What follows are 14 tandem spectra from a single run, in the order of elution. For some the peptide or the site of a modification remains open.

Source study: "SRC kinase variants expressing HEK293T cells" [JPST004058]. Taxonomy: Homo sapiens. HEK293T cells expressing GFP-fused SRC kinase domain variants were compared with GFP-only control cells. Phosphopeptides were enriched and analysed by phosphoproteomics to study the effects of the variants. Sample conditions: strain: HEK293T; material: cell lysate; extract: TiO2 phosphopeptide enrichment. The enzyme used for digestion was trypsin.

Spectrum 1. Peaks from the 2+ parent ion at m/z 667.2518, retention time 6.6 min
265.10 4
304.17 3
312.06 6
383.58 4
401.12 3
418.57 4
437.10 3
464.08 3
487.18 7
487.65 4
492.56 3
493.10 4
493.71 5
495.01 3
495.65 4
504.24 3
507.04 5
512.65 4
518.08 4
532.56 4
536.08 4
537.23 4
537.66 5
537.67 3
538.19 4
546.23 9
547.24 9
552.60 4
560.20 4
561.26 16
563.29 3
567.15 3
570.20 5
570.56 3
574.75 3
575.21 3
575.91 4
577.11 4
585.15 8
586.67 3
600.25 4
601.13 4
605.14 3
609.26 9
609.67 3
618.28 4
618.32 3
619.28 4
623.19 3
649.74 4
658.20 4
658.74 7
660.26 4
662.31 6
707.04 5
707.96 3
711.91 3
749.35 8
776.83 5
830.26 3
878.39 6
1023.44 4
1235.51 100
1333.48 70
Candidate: SGS[Phospho]GSESTGAEER
Match probability: 60%
Runners-up: SGSGS[Phospho]ESTGAEER (35%)
The doubt is over which residue is modified.
What each peak is under the best match:
561.26: y5
546.23: y11-H3PO4^2+
585.15: b6
749.35: y7
487.18: b6-H3PO4
658.74: p-NH3^2+
662.31: y6
312.06: b3
878.39: y8
574.75: y12-H3PO4^2+
830.26: b9
304.17: y2
504.24: y4
567.15: b6-H2O

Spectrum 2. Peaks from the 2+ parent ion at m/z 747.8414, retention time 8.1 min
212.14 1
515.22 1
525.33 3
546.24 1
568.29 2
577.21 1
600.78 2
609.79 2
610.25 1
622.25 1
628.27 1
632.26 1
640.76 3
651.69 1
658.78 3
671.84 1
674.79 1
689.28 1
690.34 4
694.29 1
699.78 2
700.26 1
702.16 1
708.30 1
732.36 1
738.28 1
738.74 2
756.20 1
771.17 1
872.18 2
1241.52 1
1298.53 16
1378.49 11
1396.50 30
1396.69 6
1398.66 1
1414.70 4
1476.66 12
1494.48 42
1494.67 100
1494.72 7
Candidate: RPSASS[Phospho]PNNNTAAK
Match probability: 60%
Runners-up: RPSAS[Phospho]SPNNNTAAK (20%)
The doubt is over which residue is modified.
What each peak is under the best match:
1494.67: p
568.29: b6-H3PO4
674.79: b13^2+
1241.52: y12
732.36: y7

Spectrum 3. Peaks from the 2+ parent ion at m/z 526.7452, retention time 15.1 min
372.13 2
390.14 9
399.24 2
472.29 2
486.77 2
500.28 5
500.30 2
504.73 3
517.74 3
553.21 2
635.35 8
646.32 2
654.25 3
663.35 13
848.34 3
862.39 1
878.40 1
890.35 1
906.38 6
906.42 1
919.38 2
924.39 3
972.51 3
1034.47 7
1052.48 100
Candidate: RLETYY[Phospho]K
Match probability: 99%
What each peak is:
1052.48: p
663.35: b5
390.14: y2
635.35: a5
906.38: b6
500.28: b4
517.74: p-H2O^2+
654.25: y4
372.13: y2-H2O
399.24: b3
646.32: b5-NH3
553.21: y3
472.29: a4

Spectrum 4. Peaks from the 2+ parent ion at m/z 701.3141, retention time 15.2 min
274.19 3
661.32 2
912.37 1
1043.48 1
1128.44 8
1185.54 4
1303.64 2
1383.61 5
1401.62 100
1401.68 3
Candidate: TDAASRPY[Phospho]ADVR
Match probability: 75%
Runners-up: TDAAS[Phospho]RPYADVR (15%)
The doubt is over which residue is modified.
What each peak is under the best match:
1401.62: p
1128.44: b10
1185.54: y10
274.19: y2
1043.48: y8

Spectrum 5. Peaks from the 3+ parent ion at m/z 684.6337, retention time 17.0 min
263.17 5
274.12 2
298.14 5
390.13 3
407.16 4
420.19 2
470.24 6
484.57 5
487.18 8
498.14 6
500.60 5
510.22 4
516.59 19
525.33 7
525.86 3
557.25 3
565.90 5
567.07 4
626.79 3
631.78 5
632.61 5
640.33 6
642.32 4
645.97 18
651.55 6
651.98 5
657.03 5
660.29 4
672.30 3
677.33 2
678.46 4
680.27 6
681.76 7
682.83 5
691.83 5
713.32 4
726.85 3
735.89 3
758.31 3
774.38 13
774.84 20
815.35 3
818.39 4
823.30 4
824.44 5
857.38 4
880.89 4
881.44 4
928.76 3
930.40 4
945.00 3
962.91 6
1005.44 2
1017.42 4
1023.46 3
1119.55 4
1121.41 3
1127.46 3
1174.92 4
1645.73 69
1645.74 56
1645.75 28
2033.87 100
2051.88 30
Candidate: QYDPPAESQQSES[Phospho]PPRR
Match probability: 70%
Runners-up: QYDPPAESQQS[Phospho]ESPPRR (15%)
The doubt is over which residue is modified.
What each peak is under the best match:
1645.73: y14
2051.88: p
774.84: y13^2+
774.38: y14-H3PO4^2+
487.18: b4-NH3
525.33: y4
298.14: int PAE
651.98: p-H3PO4^3+
263.17: y4^2+
407.16: b3
510.22: y8-NH3^2+
880.89: y15^2+
1127.46: b10-NH3
390.13: b3-NH3
672.30: b6
677.33: y12-H3PO4^2+
274.12: b2-H2O

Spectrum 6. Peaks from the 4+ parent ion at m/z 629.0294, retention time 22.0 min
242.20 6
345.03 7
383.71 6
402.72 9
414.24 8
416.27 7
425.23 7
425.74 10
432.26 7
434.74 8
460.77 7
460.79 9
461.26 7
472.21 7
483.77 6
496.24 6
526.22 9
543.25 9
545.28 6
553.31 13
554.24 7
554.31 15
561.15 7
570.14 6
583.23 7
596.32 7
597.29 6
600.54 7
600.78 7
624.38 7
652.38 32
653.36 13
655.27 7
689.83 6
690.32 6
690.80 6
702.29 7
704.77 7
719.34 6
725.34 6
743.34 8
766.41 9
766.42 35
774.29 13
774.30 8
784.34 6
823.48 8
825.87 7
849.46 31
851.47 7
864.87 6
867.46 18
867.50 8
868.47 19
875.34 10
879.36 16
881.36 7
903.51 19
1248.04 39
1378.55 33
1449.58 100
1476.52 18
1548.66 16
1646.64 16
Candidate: AVRPEVNTVAS[Phospho]SDEVC[Carbamidomethyl]DGDREK
Match probability: 80%
Runners-up: AVRPEVNTVASS[Phospho]DEVC[Carbamidomethyl]DGDREK (20%)
The doubt is over which residue is modified.
What each peak is under the best match:
1449.58: y13-H3PO4
766.42: b7
1378.55: y12-H3PO4
652.38: b6
849.46: b8-H2O
868.47: b8 isotope
867.46: b8
1476.52: y12
1548.66: y14-H3PO4
1646.64: y14
879.36: y7
774.29: y13^2+
553.31: b5
414.24: int VNTV
583.23: y15^3+
432.26: y3
554.24: y9^2+
624.38: a6
655.27: y11^2+
425.23: b8-H2O^2+
383.71: b7^2+
483.77: b9^2+
719.34: y6

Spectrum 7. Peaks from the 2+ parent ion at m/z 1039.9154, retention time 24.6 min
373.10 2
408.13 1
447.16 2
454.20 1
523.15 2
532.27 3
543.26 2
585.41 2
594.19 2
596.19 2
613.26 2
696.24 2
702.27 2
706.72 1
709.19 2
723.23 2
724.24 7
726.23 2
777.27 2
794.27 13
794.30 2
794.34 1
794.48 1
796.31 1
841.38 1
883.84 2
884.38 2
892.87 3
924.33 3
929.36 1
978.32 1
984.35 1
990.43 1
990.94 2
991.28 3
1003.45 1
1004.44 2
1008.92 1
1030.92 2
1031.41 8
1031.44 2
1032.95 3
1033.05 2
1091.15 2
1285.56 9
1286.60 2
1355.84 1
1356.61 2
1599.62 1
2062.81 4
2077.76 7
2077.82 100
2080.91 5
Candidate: M[Oxidation]MEDAEAPGEQLYQQS[Phospho]R
Match probability: 45%
Runners-up: M[Oxidation]MEDAEAPGEQLY[Phospho]QQSR (30%); MM[Oxidation]EDAEAPGEQLYQQS[Phospho]R (15%)
The doubt is over which residue is modified.
What each peak is under the best match:
794.27: b7
1285.56: y10
1031.41: p-NH3^2+
723.23: b6
594.19: b5
523.15: b4
1356.61: y11
1030.92: p-H2O^2+
990.94: p-H3PO4^2+
408.13: b3

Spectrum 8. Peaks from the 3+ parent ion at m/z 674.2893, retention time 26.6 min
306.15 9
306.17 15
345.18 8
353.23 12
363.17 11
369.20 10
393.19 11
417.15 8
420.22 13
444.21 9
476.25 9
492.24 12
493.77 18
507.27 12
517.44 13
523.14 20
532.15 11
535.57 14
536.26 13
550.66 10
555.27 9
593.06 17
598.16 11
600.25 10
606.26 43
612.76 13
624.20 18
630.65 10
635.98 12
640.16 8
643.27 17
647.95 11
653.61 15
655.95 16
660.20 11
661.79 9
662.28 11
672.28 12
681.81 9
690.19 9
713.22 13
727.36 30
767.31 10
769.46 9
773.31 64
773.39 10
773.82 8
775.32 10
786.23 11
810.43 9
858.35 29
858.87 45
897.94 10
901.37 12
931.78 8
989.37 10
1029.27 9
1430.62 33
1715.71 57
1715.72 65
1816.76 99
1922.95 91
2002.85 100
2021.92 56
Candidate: GFTGIDSDY[Phospho]EKPETPER
Match probability: 80%
Runners-up: GFTGIDSDYEKPET[Phospho]PER (10%)
The doubt is over which residue is modified.
What each peak is under the best match:
1816.76: y15
1715.72: y14
773.31: y12^2+
606.26: y9-NH3^2+
858.35: y14^2+
672.28: y10^2+
363.17: b4
775.32: b8-H2O
476.25: b5

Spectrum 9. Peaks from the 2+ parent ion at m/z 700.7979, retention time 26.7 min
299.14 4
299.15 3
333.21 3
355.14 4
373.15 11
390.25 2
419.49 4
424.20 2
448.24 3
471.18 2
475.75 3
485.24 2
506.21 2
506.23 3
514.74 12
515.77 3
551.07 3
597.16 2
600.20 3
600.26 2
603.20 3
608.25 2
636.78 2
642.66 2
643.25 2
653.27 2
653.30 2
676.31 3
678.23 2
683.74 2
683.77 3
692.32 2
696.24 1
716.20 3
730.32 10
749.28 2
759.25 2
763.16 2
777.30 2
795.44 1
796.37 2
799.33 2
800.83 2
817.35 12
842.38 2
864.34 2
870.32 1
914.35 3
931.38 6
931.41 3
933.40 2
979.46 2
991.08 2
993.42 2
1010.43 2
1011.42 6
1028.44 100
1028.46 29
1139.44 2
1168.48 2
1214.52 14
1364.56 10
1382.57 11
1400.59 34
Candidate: EGWPNSPY[Phospho]GVSK
Match probability: 99%
What each peak is:
1028.44: y9
1400.59: p
1214.52: y10
817.35: y7
373.15: b3
730.32: y6
1011.42: y9-NH3
299.14: int PNS
355.14: b3-H2O
333.21: y3
1010.43: y9-H2O
506.21: y9-NH3^2+
799.33: y7-H2O
653.27: b6-H2O
696.24: int PNSPY[Phospho]G

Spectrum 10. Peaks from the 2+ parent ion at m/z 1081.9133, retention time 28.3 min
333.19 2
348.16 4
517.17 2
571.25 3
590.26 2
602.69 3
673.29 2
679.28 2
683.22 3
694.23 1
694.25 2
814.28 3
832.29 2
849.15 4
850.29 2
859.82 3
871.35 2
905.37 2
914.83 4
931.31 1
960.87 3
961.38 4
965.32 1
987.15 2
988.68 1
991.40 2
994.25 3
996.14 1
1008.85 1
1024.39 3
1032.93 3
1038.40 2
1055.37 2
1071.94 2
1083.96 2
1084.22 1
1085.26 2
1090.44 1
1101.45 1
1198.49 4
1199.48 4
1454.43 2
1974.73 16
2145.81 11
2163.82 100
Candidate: STPYSAY[Phospho]DPETY[Phospho]TGHWK
Match probability: 75%
Runners-up: STPY[Phospho]SAYDPETY[Phospho]TGHWK (20%)
The doubt is over which residue is modified.
What each peak is under the best match:
1974.73: y15
1198.49: y9
1032.93: p-H3PO4^2+
832.29: b7-H2O
333.19: y2
850.29: b7
871.35: y6
1038.40: y16^2+
1008.85: b16^2+
1101.45: y8
965.32: b8

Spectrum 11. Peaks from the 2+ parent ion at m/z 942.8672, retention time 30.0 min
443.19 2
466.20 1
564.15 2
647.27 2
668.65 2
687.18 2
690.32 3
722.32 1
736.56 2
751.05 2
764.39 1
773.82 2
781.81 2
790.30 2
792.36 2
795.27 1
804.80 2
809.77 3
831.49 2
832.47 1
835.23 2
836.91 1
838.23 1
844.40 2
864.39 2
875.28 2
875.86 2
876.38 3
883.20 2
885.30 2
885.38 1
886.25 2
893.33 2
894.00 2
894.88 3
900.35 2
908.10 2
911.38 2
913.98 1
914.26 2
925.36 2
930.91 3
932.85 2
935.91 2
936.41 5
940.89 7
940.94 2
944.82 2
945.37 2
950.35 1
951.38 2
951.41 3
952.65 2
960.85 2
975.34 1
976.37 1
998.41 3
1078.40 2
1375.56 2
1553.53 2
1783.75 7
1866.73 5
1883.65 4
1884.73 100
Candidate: TGFSTS[Phospho]PESPY[Phospho]THWK
Match probability: 60%
Runners-up: TGFSTS[Phospho]PESPYT[Phospho]HWK (20%)
The doubt is over which residue is modified.
What each peak is under the best match:
1884.73: p
998.41: y7
876.38: b9-H3PO4
911.38: y6
790.30: y12^2+
647.27: y10-H3PO4^2+

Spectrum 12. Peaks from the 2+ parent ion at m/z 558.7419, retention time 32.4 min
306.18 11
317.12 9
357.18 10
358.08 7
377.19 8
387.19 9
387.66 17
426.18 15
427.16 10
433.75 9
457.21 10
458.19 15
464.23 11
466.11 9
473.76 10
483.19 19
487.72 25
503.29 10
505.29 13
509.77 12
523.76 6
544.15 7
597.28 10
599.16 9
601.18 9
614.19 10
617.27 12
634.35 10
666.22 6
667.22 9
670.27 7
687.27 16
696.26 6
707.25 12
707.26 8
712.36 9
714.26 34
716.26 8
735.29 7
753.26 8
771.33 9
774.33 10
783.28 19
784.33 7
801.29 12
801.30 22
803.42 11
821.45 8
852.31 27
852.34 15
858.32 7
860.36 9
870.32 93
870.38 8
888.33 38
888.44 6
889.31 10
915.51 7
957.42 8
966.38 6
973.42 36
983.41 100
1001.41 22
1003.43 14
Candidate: YY[Phospho]HGLSSLP
Match probability: 55%
Runners-up: Y[Phospho]YHGLSSLP (40%)
The doubt is over which residue is modified.
What each peak is under the best match:
983.41: b8-H2O
870.32: b7-H2O
888.33: b7
973.42: a8
714.26: b5
1001.41: b8
801.30: b6
783.28: b6-H2O
601.18: b4
544.15: b3
696.26: b5-H2O

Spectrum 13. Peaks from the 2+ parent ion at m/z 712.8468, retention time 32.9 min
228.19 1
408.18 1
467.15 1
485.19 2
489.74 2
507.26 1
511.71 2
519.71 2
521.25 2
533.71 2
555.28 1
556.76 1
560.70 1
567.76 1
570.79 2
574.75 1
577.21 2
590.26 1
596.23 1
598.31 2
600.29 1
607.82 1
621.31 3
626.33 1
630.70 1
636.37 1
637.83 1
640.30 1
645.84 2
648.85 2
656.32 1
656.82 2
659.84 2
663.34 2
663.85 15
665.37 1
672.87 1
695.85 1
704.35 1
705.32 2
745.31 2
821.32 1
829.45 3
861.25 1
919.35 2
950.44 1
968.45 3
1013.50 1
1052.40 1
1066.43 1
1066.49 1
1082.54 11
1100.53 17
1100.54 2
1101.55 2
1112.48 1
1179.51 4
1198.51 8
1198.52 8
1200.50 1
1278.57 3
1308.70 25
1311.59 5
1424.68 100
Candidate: LISS[Phospho]DGHEFIVK
Match probability: 90%
Runners-up: LIS[Phospho]SDGHEFIVK (10%)
The doubt is over which residue is modified.
What each peak is under the best match:
1424.68: p
1100.53: y10-H3PO4
663.85: p-H3PO4^2+
1198.51: y10
1311.59: y11
1179.51: b10
829.45: y7
968.45: b9-H3PO4
1278.57: b11
1101.55: y10-H3PO4 isotope
919.35: b8
533.71: b9^2+
596.23: b5
1066.43: b9
590.26: b10^2+
1013.50: y9-H3PO4
507.26: y9-H3PO4^2+
555.28: b6-H3PO4

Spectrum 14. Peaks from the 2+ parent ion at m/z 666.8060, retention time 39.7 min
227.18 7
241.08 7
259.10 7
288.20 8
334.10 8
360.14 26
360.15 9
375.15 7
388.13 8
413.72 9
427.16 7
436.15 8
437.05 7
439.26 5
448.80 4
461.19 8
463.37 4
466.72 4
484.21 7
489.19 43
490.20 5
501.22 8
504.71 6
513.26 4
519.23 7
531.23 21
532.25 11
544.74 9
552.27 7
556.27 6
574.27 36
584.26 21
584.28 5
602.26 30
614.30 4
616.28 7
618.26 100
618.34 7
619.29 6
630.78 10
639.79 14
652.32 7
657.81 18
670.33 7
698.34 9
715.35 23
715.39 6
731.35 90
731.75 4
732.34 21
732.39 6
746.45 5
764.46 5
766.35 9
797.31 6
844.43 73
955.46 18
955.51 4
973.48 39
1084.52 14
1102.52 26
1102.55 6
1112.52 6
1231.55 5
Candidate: TEEELLSY[Phospho]IR
Match probability: 99%
What each peak is:
618.26: y4
731.35: y5
844.43: y6
489.19: b4
973.48: y7
574.27: a5
602.26: b5
1102.52: y8
360.14: b3
715.35: b6
584.26: b5-H2O
531.23: y3
657.81: p-H2O^2+
955.46: y7-H2O
413.72: y6-H2O^2+
501.22: int EEEL
288.20: y2
388.13: int EEE
616.28: y9^2+
1231.55: y9